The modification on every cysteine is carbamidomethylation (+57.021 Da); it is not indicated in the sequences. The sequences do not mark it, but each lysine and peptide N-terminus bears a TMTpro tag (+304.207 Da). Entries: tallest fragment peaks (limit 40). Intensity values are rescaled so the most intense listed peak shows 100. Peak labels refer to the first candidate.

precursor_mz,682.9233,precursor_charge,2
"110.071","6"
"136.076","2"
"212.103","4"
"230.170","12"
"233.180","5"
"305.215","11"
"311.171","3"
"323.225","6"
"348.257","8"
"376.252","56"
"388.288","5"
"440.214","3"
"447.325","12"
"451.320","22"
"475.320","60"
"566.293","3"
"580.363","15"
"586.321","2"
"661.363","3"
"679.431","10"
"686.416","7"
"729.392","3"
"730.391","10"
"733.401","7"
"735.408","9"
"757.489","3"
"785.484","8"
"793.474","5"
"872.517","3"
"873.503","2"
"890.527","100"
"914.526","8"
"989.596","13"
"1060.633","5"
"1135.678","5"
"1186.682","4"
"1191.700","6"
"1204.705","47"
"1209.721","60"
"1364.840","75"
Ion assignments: 451.320 is y_1 +K, 580.363 is y_2 +E, 679.431 is y_3 +V, 793.474 is y_4 +N, 890.527 is y_5 +P, 475.320 is b_2 +GL, 686.416 is b_4 +PN, 785.484 is b_5 +V, 914.526 is b_6 +E, 872.517 is y_5-H2O, 873.503 is y_5-NH3, 447.325 is a_2, 757.489 is a_5, 1364.840 is prec, 212.103 is int PN, 311.171 is int PNV, 440.214 is int PNVE, 305.215 is cleaved tag
Rank 1: GLPNVEK
P(correct): 60%
Other possibilities: GLNPVEK, probability 15%
Two adjacent residues could be the other way round.
Precursor neutral mass: 1363.832 Da

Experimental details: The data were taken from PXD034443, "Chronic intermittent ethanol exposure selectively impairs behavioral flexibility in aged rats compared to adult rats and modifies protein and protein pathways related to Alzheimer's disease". The analysed material came from Rattus norvegicus. Conditions of this sample: material: hippocampus; time: young adult (8 weeks old at start); tmt mix: ethanol gavage and water gavage rats; fraction: 5. Digest: trypsin. Data acquired on Q Exactive HF.